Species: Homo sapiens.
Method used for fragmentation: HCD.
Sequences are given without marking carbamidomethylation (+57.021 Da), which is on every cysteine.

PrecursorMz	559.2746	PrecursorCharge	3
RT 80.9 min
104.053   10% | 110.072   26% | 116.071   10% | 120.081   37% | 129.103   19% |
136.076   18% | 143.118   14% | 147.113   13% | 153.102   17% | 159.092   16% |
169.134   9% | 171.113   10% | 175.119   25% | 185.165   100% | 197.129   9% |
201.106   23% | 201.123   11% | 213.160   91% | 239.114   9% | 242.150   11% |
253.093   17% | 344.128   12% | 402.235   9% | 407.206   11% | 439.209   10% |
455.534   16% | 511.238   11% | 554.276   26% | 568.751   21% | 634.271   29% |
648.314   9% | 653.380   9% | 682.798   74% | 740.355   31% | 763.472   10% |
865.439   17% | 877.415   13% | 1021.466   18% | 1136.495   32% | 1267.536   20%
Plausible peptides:
  LVVPMDGSHWFTMR | 99%
Molecular formula: C76H114N20O19S2 | Calculated mass: 1674.8011 Da | Cleavages seen: 10 of 13 | Neutral mass: 1674.802 Da | Residues whose order the peaks leave open: L1-V2, G7-S8, T12-M13
Peak identities:
ion	m/z
Imm-M	104.053
Imm-H	110.072
Imm-F	120.081
Imm-W	159.092
internal VP-CO	169.134
y1	175.119
a2	185.165
internal VP	197.129
b2	213.160
internal PMD	344.128
y3	407.206
y6++	439.209
y11+++	455.534
y8++	511.238
y4	554.276
y9++	568.751
y10++	634.271
y11++	682.798
y5	740.355
y6	877.415
y8	1021.466
y9	1136.495
y10	1267.536